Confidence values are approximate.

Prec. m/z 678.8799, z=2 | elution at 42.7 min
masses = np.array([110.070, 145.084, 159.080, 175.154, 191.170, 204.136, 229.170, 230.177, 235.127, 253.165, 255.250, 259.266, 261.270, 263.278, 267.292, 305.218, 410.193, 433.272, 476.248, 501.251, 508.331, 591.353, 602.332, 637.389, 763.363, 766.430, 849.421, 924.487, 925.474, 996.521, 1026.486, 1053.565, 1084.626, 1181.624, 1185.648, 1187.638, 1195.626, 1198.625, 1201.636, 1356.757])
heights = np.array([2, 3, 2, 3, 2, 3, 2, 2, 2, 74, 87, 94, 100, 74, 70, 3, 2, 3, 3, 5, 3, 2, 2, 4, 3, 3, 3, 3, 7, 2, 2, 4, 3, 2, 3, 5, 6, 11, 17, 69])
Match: [TMTpro]-GASAEEGK[TMTpro] - probable
Modified residues: a TMTpro tag on the N-terminus and a TMTpro tag on K8
Elemental formula: C45[13C]14H99N11[15N]4O20
Matched intensity: 13%
Backbone bonds with an ion: 4 of 7
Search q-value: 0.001
Residues whose order the peaks leave open: G1-A2, S3-A4, G7-K8
Annotated peaks:
  433.272 b2
  591.353 b4
  637.389 y3
  766.430 y4
  849.421 b6
  924.487 y6
  1356.757 precursor

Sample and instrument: Sampled organism(s): Cricetulus griseus. Experimental condition: run type: fraction series; strain: CHO-K1 GS; material: cells; extract: tryptic peptides, high pH reversed-phase fraction; fraction: fraction 1. The proteins were cleaved with trypsin. The spectra were recorded on timsTOF Pro.